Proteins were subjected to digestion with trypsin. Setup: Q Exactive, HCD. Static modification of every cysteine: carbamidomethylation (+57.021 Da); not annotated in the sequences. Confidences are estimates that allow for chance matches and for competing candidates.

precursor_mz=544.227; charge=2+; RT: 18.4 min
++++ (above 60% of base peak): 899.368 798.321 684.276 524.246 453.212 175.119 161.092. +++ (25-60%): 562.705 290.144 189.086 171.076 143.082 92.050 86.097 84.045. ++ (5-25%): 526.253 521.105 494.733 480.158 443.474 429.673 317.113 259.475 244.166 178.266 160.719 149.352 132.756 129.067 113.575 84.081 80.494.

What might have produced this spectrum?
TSTNCAYDR [99%]

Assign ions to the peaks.
161.092: a2
171.076: b2-H2O
175.119: y1
189.086: b2
290.144: y2
453.212: y3
524.246: y4
684.276: y5
899.368: y7